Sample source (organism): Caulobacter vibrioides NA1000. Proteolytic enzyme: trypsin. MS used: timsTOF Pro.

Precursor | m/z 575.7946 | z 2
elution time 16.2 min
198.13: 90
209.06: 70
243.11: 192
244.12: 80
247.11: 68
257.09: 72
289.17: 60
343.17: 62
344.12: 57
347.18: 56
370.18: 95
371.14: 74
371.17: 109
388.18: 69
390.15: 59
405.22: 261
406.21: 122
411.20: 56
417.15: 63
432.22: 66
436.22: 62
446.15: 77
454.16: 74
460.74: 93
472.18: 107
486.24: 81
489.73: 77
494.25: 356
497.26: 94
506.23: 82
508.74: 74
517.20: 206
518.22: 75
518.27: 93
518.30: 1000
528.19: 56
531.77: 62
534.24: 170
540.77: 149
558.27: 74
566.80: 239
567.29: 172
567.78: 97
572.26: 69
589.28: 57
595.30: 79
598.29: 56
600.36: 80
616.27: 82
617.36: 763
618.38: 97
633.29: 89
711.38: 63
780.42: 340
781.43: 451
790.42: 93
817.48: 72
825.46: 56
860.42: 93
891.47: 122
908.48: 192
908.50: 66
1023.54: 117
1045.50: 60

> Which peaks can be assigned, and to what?
y4 405.22
y5 +I 518.30
y6 +V 617.36
y7 +Y 780.42
y8 +Q 908.48
b3 +AGN 243.11
b4 +Q 371.17
b5 +Y 534.24
b6 +V 633.29
b8 +IN 860.42
y4-NH3 388.18
y8-NH3 891.47
y10-NH3^2 531.77
b5-NH3 517.20
b6-NH3 616.27
a4 343.17
precursor-H2O^2 566.80
precursor-NH3^2 567.29

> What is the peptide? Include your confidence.
AGNQYVINGSK (confidence 99%)

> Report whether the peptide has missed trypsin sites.
Zero missed sites.

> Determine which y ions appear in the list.
y4, y5, y6, y7 and y8.

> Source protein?
Acyl-[acyl-carrier-protein] dehydrogenase MbtN (CCNA_00077, A0A0H3C2N9), residues 152 to 162.